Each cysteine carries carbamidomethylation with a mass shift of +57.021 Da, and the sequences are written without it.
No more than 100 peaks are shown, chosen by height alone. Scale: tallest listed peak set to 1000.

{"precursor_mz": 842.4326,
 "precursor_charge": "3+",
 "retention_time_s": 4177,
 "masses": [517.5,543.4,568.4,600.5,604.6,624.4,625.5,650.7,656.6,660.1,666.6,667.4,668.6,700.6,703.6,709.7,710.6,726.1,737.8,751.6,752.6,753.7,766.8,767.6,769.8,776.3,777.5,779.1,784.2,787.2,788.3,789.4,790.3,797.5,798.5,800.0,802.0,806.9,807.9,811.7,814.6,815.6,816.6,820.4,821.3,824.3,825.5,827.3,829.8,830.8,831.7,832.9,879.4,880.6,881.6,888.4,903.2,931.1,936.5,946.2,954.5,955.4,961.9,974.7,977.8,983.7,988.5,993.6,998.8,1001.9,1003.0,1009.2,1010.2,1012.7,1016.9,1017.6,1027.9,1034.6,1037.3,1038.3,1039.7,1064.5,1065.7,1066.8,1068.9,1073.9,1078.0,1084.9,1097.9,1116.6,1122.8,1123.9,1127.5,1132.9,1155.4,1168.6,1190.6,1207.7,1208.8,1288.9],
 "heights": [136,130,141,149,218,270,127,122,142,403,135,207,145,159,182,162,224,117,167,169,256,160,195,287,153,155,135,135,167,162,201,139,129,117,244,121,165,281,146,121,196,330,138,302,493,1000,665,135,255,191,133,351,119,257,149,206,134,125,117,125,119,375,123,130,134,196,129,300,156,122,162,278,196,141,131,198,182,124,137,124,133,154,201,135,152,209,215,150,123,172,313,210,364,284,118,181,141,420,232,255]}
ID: (+26.02)-VFVNMFGRETPVELEFTQIDK
Posterior probability: 0.85
Mods: an acetaldehyde adduct on the N-terminus | Calculated mass: 2524.2672 Da | Precursor mass error: +3.5 ppm | Share of listed intensity explained: 19% | Cleavages seen: 10 of 20 | Protein: Transcription termination/antitermination protein NusG (nusG, Q06795) | Position in protein: 156-176 | Taxon: Bacillus subtilis | Order not fixed by the main ion series: V1-F2, V3-M5, F6-R8, P11-V12, F16-I19, D20-K21
Marked peaks: 604.6 y5 or b10^2, 660.1 y11^2, 710.6 y12^2, 751.6 y6, 880.6 y7, 955.4 y16^2, 977.8 b8, 993.6 y8, 1122.8 y9, 1123.9 y9+i, 1127.5 y19^2, 1132.9 b19^2, 1207.7 b10, 1208.8 b10+i

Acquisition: Species of origin: Bacillus subtilis subsp. subtilis str. 168. Recorded for this sample: strain: 168 trp+; material: cells (intracellular proteins); extract: Lys-C digest; method: LTQ Orbitrap Elite, CID. Fragmentation was carried out by CID. Low-resolution MS/MS; allow 0.5 m/z on fragment masses.